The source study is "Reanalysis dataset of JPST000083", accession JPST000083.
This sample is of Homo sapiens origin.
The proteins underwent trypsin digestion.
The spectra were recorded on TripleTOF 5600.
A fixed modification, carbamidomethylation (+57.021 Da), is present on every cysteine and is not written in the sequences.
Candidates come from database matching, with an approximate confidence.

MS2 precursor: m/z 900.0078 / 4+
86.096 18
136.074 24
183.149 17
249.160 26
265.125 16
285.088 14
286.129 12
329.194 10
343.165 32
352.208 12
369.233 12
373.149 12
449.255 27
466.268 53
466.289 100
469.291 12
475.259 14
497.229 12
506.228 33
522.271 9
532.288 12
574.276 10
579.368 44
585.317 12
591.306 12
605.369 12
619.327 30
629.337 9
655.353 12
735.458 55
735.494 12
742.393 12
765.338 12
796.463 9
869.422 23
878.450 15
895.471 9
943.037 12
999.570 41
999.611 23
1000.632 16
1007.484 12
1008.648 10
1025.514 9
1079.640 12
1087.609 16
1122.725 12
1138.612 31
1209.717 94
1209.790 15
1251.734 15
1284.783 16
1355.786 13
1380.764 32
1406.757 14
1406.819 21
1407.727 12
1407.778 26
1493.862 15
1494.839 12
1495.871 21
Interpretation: YLNDLYILELRPGSGVVAWDIPITYGVLPPPR (fairly confident)
Modified residues: none
Molecular formula: C171H262N40O45
Mass error: +16.1 ppm
Explained intensity: 45%
From protein: Host cell factor 1 (HCFC1, P51610)
Protein positions: 169-200
Precursor neutral mass: 3596.002 Da
Residues whose order the peaks leave open: Y1-D4, L5-I7, L8-R11, P12-I21, P22-I23, T24-Y25, G26-V27, P30-R32
Matched peaks: Imm-L/I (86.10), Imm-Y (136.07), a2+ (249.16), internal LND (343.17), y3-NH3+ (352.21), y3+ (369.23), y4-NH3+ (449.26), y4+ (466.27), internal PITY (475.26), b4+ (506.23), y5+ (579.37), y11++ (605.37), y7+ (735.46), b6-NH3+ (765.34), b7-NH3+ (878.45), b7+ (895.47), b17-H2O++ (943.04), y9+ (999.57), y21-NH3++ (1087.61), y11+ (1209.72), b11+ (1406.76)